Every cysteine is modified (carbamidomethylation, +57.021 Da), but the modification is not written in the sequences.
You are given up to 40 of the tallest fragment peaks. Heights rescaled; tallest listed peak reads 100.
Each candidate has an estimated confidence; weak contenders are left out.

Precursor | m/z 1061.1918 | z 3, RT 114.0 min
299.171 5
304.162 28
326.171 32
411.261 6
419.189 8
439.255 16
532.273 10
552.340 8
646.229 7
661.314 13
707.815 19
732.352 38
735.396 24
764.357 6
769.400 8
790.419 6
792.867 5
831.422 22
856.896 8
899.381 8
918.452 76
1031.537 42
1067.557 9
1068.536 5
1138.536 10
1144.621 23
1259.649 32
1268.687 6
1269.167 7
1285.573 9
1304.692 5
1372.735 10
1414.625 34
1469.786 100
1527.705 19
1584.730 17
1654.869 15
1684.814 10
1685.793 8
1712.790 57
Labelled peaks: 299.171 = IGQ internal | 304.162 = y2 | 326.171 = PLD internal | 419.189 = y3 | 439.255 = PLDL internal | 532.273 = y4 | 552.340 = PLDLL internal | 646.229 = b6 | 661.314 = y5 | 707.815 = b13(2+) | 732.352 = y6 | 735.396 = y13(2+) | 764.357 = b14(2+) | 790.419 = y14-H2O(2+) | 792.867 = b15(2+) | 831.422 = y7 | 856.896 = b16(2+) | 899.381 = b8 | 918.452 = y8 | 1031.537 = y9 | 1144.621 = y10 | 1259.649 = y11 | 1285.573 = b12 | 1372.735 = y12 | 1414.625 = b13 | 1469.786 = y13 | 1527.705 = b14 | 1584.730 = b15 | 1654.869 = y15 | 1712.790 = b16
Suggested sequence: SEQDDAPRPAAFEIGQPLDLLSVAELDER
Confidence: 0.99
Molecular formula: C137H217N37O50; Monoisotopic mass: 3180.5575 Da; Precursor mass error: -1.2 ppm; Share of listed intensity explained: 90%; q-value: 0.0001; Measured neutral mass: 3180.554 Da

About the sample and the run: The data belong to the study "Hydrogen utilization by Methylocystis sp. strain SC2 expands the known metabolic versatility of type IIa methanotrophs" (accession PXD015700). Sample: Methylocystis hydrogenophila. Recorded for this sample: strain: SC2; material: cells. Enzyme: trypsin. The experiment used Q Exactive as its mass spectrometer.